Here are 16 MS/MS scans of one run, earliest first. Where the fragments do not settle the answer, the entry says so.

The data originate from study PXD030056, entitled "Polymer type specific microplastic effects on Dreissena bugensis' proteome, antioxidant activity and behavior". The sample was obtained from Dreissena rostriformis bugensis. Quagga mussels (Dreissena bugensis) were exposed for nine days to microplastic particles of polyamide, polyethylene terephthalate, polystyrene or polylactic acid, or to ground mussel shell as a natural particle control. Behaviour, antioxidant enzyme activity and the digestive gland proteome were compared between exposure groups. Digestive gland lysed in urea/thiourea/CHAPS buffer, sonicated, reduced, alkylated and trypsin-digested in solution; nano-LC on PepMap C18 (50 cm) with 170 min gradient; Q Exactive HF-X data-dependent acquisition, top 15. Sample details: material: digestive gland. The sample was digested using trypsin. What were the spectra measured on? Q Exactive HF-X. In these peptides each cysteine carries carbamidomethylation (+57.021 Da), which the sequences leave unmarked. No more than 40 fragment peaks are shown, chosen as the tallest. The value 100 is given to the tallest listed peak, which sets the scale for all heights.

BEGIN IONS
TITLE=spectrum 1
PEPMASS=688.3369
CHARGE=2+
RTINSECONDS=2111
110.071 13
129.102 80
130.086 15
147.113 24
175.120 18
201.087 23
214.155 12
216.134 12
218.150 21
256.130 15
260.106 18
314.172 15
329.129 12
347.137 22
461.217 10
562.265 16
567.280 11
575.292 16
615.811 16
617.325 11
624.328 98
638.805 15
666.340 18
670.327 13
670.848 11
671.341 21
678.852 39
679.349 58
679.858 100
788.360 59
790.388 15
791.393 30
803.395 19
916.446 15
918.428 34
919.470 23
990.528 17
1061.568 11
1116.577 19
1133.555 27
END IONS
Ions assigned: -
Best candidate: none found

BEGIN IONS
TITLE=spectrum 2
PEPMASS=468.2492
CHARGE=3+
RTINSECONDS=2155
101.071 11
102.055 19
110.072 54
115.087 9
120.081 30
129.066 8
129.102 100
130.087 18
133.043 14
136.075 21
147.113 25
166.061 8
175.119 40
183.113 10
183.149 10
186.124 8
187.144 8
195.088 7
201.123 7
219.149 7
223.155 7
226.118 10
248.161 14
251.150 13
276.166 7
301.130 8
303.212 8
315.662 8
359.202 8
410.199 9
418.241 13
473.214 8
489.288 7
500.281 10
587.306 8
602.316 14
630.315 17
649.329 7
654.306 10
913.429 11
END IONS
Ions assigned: -
Best candidate: not identified

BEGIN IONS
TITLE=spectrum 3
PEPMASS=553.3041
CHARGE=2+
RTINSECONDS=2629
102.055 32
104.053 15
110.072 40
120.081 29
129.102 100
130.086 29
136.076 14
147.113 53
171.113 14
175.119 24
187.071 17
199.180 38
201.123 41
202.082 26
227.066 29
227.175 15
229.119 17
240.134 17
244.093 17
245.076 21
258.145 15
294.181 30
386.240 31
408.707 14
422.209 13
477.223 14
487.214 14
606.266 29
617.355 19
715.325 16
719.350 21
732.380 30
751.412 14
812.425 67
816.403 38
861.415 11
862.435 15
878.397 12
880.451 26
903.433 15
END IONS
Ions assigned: 147.113 (y1) | 294.181 (y2) | 751.412 (y6) | 880.451 (y7) | 812.425 (b7) | 129.102 (y1-H2O) | 130.086 (y1-NH3) | 862.435 (y7-H2O) | 102.055 (imm E) | 120.081 (imm F)
Best candidate: KPETLGWFK [75%]

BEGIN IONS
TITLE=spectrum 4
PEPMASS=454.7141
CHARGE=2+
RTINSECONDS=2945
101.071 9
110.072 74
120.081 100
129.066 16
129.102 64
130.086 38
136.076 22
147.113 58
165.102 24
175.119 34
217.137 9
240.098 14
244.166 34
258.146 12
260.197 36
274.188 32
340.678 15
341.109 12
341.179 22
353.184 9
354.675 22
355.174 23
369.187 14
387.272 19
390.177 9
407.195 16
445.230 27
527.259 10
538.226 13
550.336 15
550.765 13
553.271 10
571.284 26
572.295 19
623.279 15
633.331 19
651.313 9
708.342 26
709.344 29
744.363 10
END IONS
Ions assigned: -
Best candidate: not identified

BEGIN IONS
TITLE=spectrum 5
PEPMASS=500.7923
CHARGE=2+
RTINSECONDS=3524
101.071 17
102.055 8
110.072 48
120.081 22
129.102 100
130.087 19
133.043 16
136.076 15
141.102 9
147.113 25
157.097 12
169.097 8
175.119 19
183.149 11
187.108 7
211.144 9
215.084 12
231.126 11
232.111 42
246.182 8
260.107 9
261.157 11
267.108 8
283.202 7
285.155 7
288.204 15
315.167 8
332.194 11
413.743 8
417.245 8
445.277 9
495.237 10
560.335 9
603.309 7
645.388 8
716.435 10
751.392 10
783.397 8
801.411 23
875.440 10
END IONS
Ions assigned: 147.113 (y1) | 261.157 (y2) | 332.194 (y3) | 445.277 (y4) | 645.388 (y6) | 716.435 (y7) | 157.097 (b2) | 285.155 (b3) | 130.087 (y1-NH3) | 315.167 (y3-NH3) | 413.743 (y8-H2O 2+) | 129.102 (a2) | 101.071 (imm Q)
Best candidate: GVQASLLANK [98%]
Formula: C43H77N13O14

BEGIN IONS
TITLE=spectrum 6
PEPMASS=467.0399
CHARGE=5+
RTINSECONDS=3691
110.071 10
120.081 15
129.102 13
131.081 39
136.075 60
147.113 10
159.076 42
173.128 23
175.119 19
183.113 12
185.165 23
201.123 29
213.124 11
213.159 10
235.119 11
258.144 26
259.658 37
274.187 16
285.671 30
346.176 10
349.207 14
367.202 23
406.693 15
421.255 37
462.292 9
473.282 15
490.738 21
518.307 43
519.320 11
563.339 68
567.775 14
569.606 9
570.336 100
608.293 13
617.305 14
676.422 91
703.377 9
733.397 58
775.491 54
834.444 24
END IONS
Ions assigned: -
Best candidate: unassigned

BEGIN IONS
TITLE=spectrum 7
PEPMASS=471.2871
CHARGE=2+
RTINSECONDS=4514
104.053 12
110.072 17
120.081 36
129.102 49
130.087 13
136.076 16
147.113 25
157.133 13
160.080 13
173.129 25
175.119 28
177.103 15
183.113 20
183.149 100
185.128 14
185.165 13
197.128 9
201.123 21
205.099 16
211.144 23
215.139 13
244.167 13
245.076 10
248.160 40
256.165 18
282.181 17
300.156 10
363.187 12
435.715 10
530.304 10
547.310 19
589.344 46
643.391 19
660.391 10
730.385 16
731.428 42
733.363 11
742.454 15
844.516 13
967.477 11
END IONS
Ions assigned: 147.113 (y1) | 547.310 (y5) | 660.391 (y6) | 731.428 (y7) | 211.144 (b2) | 282.181 (b3) | 129.102 (y1-H2O) | 130.087 (y1-NH3) | 183.149 (a2) | 256.165 (internal ALA) | 300.156 (internal LAD)
Best candidate: LPALADTLK [80%]

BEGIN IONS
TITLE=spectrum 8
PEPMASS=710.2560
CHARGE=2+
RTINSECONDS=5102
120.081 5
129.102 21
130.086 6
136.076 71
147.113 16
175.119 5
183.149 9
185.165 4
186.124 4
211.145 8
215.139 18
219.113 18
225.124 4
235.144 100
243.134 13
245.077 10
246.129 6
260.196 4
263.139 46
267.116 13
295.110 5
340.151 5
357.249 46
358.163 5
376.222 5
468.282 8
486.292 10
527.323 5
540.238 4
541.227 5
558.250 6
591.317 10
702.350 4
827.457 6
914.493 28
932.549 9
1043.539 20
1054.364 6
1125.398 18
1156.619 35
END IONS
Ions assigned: -
Best candidate: no peptide assigned

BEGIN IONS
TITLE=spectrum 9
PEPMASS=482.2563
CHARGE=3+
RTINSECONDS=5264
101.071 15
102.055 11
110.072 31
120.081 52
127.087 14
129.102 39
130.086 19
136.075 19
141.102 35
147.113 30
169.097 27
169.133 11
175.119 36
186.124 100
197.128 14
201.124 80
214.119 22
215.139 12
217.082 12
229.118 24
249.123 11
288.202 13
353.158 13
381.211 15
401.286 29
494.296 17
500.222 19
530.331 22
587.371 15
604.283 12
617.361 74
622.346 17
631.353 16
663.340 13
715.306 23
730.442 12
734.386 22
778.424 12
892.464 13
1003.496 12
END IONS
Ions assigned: 175.119 (y1) | 288.202 (y2) | 401.286 (y3) | 530.331 (y4) | 617.361 (y5) | 730.442 (y6) | 353.158 (b4) | 500.222 (b5) | 715.306 (b7) | 101.071 (imm Q) | 102.055 (imm E) | 110.072 (imm H) | 120.081 (imm F)
Best candidate: SGAHFSQISELLR [99%]
Formula: C63H101N19O20
Another precursor seems to contribute: NVNVQNFHLSFK, charge 3, m/z 482.92; its peaks: 147.113 (y1) | 214.119 (b2) | 381.211 (y3) | 494.296 (y4) | 631.353 (y5) | 778.424 (y6) | 892.464 (y7)

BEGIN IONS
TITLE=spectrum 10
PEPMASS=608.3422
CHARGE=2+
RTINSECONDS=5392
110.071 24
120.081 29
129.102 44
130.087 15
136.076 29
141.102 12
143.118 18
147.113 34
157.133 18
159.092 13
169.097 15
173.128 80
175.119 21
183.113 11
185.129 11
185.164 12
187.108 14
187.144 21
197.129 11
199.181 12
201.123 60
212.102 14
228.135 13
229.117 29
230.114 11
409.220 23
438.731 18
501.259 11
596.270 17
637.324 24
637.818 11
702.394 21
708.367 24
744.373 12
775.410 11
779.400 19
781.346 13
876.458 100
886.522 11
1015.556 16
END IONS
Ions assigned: 147.113 (y1) | 702.394 (y6) | 886.522 (y8) | 1015.556 (y9) | 201.123 (b2) | 129.102 (y1-H2O) | 130.087 (y1-NH3) | 183.113 (b2-H2O) | 173.128 (a2) | 409.220 (internal LTGH) | 110.071 (imm H) | 120.081 (imm F)
Best candidate: SIEALTGHLFK [70%]

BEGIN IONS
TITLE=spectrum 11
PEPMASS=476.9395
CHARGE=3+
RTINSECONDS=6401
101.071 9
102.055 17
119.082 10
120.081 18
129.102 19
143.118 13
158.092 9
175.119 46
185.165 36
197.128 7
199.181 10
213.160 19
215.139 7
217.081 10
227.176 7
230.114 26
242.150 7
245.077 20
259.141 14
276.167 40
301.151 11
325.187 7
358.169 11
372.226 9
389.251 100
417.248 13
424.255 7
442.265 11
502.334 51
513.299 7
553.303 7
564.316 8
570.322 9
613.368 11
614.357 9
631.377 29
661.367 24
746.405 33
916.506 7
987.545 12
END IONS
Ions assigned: 175.119 (y1) | 916.506 (y9) | 987.545 (y10) | 242.150 (b2) | 442.265 (b4) | 513.299 (b5) | 614.357 (b6) | 158.092 (y1-NH3) | 424.255 (b4-H2O) | 101.071 (a1)
Best candidate: QLVTATASANLALR [45%]

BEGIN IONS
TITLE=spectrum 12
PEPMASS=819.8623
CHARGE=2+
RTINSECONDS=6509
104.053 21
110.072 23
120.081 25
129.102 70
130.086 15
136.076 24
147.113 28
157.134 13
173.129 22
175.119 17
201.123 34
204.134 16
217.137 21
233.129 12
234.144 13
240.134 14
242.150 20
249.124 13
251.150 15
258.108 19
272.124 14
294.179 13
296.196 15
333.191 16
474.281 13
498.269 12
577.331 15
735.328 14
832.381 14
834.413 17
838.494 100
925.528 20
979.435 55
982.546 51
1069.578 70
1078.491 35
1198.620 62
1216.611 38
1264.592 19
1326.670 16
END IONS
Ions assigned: -
Best candidate: no reliable match
Some peaks fit a peptide that may have been co-isolated: LSIQESGSPPAVLWR, charge 2, m/z 820.44; its peaks: 175.119 (y1) | 201.123 (b2) | 474.281 (y3) | 838.494 (y7) | 925.528 (y8) | 982.546 (y9) | 1069.578 (y10) | 1198.620 (y11)

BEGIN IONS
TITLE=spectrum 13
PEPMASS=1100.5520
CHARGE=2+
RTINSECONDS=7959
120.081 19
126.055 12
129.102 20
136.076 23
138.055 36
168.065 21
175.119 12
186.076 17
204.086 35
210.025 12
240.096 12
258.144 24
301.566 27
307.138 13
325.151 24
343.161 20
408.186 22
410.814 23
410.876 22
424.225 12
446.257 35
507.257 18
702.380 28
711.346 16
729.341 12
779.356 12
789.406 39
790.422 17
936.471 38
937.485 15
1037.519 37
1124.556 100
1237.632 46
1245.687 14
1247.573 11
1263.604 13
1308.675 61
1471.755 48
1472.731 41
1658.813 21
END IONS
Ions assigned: 446.257 (y4) | 702.380 (y7) | 789.406 (y8) | 936.471 (y9) | 1037.519 (y10) | 1124.556 (y11) | 1237.632 (y12) | 129.102 (y1-H2O) | 258.144 (y2-H2O) | 343.161 (internal GPST) | 120.081 (imm F) | 136.076 (imm Y)
Best candidate: VAGPSTWYTLSTFSGAQGLEK [90%]
Formula: C100H150N24O32

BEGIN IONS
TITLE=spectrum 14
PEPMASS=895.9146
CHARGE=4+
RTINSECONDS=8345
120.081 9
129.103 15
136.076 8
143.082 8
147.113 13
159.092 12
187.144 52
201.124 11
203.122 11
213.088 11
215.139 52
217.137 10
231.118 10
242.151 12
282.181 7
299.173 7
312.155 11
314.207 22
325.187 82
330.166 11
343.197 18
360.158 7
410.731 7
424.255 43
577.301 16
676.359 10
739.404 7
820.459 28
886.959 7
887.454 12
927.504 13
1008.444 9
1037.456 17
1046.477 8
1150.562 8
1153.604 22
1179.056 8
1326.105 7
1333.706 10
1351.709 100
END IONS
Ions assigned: 147.113 (y1) | 1037.456 (y9) | 1326.105 (y23 2+) | 1008.444 (y26 3+) | 215.139 (b2) | 314.207 (b3) | 129.103 (y1-H2O) | 330.166 (y3-NH3) | 1046.477 (y18-NH3 2+) | 187.144 (a2) | 299.173 (internal INA) | 360.158 (internal MLD)
Best candidate: TLVMLDEQGEQLDRIEEGMDQINADM[+15.9949]KDAEK [60%]

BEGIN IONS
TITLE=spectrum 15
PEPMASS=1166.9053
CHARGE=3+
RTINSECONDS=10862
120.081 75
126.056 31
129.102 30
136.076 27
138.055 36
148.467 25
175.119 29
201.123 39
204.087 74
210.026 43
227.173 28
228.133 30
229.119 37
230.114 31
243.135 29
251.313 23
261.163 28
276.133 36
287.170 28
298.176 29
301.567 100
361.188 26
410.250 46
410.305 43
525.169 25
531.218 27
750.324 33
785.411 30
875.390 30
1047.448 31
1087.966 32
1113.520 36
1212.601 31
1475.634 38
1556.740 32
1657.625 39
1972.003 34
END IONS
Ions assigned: -
Best candidate: no confident match

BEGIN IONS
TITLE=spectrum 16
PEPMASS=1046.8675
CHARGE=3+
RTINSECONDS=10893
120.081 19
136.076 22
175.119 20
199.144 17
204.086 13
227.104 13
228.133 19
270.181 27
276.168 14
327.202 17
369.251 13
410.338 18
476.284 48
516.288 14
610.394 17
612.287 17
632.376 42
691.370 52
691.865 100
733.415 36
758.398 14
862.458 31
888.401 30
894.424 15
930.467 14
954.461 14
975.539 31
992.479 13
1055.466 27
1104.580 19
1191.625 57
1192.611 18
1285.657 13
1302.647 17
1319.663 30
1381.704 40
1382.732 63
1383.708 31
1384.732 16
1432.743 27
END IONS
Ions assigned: -
Best candidate: unknown